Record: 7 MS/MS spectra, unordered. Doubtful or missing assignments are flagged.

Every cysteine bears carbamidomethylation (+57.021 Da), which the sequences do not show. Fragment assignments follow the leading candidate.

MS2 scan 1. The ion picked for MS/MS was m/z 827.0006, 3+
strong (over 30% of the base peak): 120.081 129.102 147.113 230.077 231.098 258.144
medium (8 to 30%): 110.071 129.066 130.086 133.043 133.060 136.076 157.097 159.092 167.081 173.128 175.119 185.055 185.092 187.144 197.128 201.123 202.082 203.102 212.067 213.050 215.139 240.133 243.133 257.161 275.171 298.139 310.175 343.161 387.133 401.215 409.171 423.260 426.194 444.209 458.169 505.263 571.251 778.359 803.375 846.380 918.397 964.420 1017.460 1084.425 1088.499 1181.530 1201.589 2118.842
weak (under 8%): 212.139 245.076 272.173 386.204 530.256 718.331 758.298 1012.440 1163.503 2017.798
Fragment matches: [(129.10, "y1-H2O"), (130.09, "y1-NH3"), (147.11, "y1"), (159.09, "imm W"), (202.08, "a2"), (212.07, "b2-H2O"), (213.05, "b2-NH3"), (230.08, "b2"), (257.16, "y2-H2O"), (258.14, "y2-NH3"), (275.17, "y2"), (343.16, "b3"), (386.20, "y3-H2O"), (401.22, "int TLW"), (426.19, "b4-H2O"), (444.21, "b4"), (505.26, "y4"), (778.36, "y7"), (964.42, "y9"), (1084.43, "b9")]
Top hit: DNLTLWTSDMQGDGESGETEQK with a calcium ion in place of two protons (+37.947 Da) (unlocalised), probability 40% or none of these, probability 60%

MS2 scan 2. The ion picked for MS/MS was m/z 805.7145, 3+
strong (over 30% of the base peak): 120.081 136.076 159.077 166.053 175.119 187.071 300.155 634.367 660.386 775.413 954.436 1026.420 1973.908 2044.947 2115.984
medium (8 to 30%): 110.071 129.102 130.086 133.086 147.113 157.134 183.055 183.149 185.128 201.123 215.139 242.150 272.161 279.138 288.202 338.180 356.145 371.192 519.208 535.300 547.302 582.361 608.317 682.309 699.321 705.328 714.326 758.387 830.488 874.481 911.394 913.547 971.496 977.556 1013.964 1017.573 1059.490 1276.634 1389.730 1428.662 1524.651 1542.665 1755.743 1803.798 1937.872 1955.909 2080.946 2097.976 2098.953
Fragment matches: [(120.08, "imm F"), (157.13, "int AI-CO"), (159.08, "a2"), (175.12, "y1"), (185.13, "int AI"), (187.07, "b2"), (242.15, "int AGI"), (272.16, "a3"), (288.20, "y2"), (300.16, "b3"), (371.19, "b4"), (547.30, "y4"), (660.39, "y5"), (758.39, "y6-NH3"), (775.41, "y6"), (874.48, "y7"), (971.50, "y8-NH3"), (1013.96, "y19-H2O++"), (1026.42, "b10"), (1276.63, "y12"), (1755.74, "b18"), (1803.80, "y16"), (1955.91, "y18-H2O"), (1973.91, "y18"), (2044.95, "y19"), (2097.98, "y20-H2O"), (2098.95, "y20-NH3"), (2115.98, "y20")]
Top hit: DAIAAGIFNDLGSGSNVDLCVIR plus a calcium ion in place of two protons (+37.947 Da), site not determined, probability 90%

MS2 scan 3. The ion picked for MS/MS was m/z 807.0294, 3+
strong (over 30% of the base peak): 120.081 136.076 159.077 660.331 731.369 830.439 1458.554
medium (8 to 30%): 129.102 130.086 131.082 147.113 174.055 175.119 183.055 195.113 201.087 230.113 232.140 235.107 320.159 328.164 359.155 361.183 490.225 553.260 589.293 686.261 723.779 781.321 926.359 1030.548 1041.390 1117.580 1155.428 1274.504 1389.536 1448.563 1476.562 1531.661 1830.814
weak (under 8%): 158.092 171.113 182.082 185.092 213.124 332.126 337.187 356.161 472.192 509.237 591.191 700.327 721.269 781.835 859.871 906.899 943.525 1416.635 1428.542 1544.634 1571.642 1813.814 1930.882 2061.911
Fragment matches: [(120.08, "imm F"), (131.08, "a2"), (158.09, "y1-NH3"), (159.08, "b2"), (171.11, "int VA"), (175.12, "y1"), (201.09, "int AE"), (230.11, "b3"), (232.14, "y2"), (235.11, "int FS"), (332.13, "int AEM"), (359.16, "b4"), (361.18, "y3"), (472.19, "b5-H2O"), (490.23, "y4"), (589.29, "y5"), (660.33, "y6"), (731.37, "y7"), (830.44, "y8"), (906.90, "y17-H2O++"), (943.53, "y9"), (1030.55, "y10"), (1041.39, "b10"), (1117.58, "y11"), (1155.43, "b11"), (1389.54, "b13"), (1448.56, "a14"), (1458.55, "b14-H2O"), (1476.56, "b14"), (1531.66, "y14"), (1571.64, "b15-H2O")]
Top hit: SAAEMVLADDNFSSIVAAVEEGR with a calcium ion in place of two protons (+37.947 Da); the site is not settled, probability 90%

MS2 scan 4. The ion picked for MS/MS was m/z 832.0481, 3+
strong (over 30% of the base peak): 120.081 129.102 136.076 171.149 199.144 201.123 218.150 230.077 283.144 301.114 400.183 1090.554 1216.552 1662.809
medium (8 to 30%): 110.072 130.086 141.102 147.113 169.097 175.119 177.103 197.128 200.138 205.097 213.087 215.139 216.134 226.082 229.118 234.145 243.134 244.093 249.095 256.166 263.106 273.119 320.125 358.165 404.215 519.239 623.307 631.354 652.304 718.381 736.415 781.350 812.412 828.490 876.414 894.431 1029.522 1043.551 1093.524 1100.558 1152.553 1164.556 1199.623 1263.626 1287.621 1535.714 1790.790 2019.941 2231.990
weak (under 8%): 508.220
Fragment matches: [(120.08, "imm F"), (129.10, "y1-H2O"), (130.09, "y1-NH3"), (147.11, "y1"), (171.15, "a2"), (199.14, "b2"), (200.14, "y2-H2O"), (201.12, "y2-NH3"), (218.15, "y2"), (256.17, "b3"), (320.13, "int GFD"), (404.22, "y4"), (519.24, "y5"), (812.41, "y8-CH4SO"), (876.41, "y8"), (1152.55, "y11-CH4SO"), (1216.55, "y11"), (1790.79, "y16"), (2231.99, "y21-CH4SO")]
Top hit: VVGFDSVDDESKPENPM(+15.99)LDADAK, probability 90%

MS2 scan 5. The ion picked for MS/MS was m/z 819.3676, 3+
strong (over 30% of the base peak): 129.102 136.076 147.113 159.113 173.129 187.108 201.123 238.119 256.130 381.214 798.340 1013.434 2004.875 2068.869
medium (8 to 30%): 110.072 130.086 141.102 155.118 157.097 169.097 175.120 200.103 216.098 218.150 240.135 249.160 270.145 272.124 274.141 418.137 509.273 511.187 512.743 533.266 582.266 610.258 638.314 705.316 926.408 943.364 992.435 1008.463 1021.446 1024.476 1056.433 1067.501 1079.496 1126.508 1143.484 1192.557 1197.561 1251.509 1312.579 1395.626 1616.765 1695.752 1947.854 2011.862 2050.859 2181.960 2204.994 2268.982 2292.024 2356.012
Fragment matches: [(110.07, "imm H"), (129.10, "y1-H2O"), (130.09, "y1-NH3"), (136.08, "imm Y"), (147.11, "y1"), (159.11, "a2"), (169.10, "b2-H2O"), (187.11, "b2"), (201.12, "y2-NH3"), (216.10, "int SQ"), (218.15, "y2"), (256.13, "b3-H2O"), (274.14, "b3"), (381.21, "y3"), (418.14, "int QCE"), (509.27, "y4"), (638.31, "y5"), (798.34, "y6"), (926.41, "y7"), (1013.43, "y8"), (1126.51, "y9"), (1197.56, "y10"), (1312.58, "y11"), (1395.63, "y12-CH4SO"), (1695.75, "y14"), (1947.85, "y18-CH4SO"), (2004.88, "y19-CH4SO"), (2011.86, "y18"), (2050.86, "y19-H2O"), (2068.87, "y19"), (2181.96, "y20"), (2204.99, "y21-CH4SO"), (2268.98, "y21"), (2292.02, "y22-CH4SO"), (2356.01, "y22")]
Top hit: VSSLGSGGDHVM(+15.99)DAISQCEQYAK at M+1, probability 98%

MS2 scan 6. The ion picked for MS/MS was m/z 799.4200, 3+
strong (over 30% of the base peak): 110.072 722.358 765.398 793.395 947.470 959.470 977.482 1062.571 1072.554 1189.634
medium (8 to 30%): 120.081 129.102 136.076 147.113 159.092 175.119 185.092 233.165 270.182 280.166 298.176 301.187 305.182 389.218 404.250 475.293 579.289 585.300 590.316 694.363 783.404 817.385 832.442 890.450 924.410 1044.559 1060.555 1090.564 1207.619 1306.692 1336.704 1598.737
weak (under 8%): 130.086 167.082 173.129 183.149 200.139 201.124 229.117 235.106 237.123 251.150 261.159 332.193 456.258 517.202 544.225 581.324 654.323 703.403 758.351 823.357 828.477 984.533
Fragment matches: [(110.07, "imm H"), (120.08, "b2-NH3++"), (129.10, "y1-H2O"), (130.09, "y1-NH3"), (147.11, "y1"), (167.08, "int PS-H2O"), (173.13, "int SI-CO"), (185.09, "int PS"), (201.12, "int SI"), (229.12, "int ID"), (233.17, "int FI-CO"), (261.16, "int FI"), (280.17, "int PSI-H2O"), (298.18, "int PSI"), (305.18, "y3"), (404.25, "y4"), (456.26, "b4"), (475.29, "y5"), (585.30, "b5"), (590.32, "y6"), (694.36, "a6"), (703.40, "y7"), (722.36, "b6"), (765.40, "a7"), (793.40, "b7"), (832.44, "y8"), (890.45, "b8"), (947.47, "y9"), (959.47, "b9-H2O"), (977.48, "b9"), (1060.56, "y10"), (1062.57, "a10"), (1072.55, "b10-H2O"), (1090.56, "b10"), (1189.63, "b11"), (1207.62, "y11"), (1306.69, "y12"), (1336.70, "b12")]
Top hit: RVAEEHAPSIVFIDEIDAVGTK, probability 99%

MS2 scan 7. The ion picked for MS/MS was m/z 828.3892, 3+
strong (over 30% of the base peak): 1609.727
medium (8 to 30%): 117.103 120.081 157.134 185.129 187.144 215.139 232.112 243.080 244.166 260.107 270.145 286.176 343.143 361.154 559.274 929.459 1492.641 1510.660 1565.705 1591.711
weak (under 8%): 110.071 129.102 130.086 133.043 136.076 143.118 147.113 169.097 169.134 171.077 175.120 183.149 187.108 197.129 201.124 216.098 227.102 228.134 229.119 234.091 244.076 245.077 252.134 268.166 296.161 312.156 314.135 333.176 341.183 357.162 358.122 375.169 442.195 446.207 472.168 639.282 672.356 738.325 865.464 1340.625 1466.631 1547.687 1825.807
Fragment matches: [(133.04, "imm C(cam)"), (228.13, "y2-H2O"), (229.12, "y2-NH3"), (232.11, "a2"), (260.11, "b2"), (268.17, "int TLA-H2O"), (286.18, "int TLA"), (314.14, "int TDP"), (333.18, "y3"), (343.14, "b3-H2O"), (357.16, "int CTL-H2O"), (361.15, "b3"), (375.17, "int CTL"), (442.20, "int PESQ"), (446.21, "int CTLA"), (559.27, "y5"), (672.36, "y6"), (1340.63, "y12"), (1591.71, "b15-H2O"), (1609.73, "b15"), (1825.81, "y17")]
Top hit: VCTLAITDPGDSDIITTLPESQV and a calcium ion in place of two protons (+37.947 Da), position not fixed by the fragments, probability 40% or none of these, probability 60%

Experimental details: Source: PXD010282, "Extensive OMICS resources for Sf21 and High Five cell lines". Species listed for the study: Spodoptera frugiperda and Trichoplusia ni. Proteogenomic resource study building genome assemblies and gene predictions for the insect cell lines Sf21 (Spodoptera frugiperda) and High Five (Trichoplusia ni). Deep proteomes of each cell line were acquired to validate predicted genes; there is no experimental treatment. Peptides were produced with trypsin as the protease. These are deconvoluted peaks, so an ion of higher charge, the precursor included, can appear at its 1+ m/z.